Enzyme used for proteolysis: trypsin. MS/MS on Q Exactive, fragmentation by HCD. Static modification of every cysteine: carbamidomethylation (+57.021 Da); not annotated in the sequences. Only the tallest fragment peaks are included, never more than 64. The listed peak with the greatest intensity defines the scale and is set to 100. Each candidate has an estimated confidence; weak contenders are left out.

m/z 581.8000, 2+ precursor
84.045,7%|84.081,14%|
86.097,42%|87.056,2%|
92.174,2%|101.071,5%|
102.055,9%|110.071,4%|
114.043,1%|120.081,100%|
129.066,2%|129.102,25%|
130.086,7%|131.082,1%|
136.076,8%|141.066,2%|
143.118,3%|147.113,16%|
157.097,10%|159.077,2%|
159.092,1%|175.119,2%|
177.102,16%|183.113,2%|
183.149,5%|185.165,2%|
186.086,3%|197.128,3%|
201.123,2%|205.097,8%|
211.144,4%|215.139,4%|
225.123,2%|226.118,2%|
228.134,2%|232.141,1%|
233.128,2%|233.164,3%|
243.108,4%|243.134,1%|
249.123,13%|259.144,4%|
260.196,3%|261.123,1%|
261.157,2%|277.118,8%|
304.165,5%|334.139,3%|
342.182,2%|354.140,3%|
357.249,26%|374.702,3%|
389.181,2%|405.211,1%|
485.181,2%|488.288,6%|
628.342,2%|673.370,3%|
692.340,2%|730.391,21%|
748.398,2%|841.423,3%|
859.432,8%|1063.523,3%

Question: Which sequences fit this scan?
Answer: VGFEGGQMPLK
How sure: 99%
Runners-up: none close

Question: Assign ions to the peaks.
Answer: {"84.05": "immonium E-H2O", "84.08": "immonium K-NH3", "86.10": "immonium L/I", "101.07": "immonium Q", "102.06": "immonium E", "120.08": "immonium F", "129.10": "a2", "130.09": "y1-NH3", "147.11": "y1", "157.10": "b2", "177.10": "GF-CO internal", "183.15": "PL-CO internal", "186.09": "GQ internal", "205.10": "GF internal", "211.14": "PL internal", "243.11": "GGQ internal", "249.12": "FE-CO internal", "260.20": "y2", "277.12": "FE internal", "304.17": "b3", "334.14": "GFE internal", "342.18": "MPL internal", "357.25": "y3", "488.29": "y4", "673.37": "y6", "730.39": "y7", "841.42": "y8-H2O", "859.43": "y8", "1063.52": "y10"}

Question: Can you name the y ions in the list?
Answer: y1, y2, y3, y4, y6, y7, y8 and y10.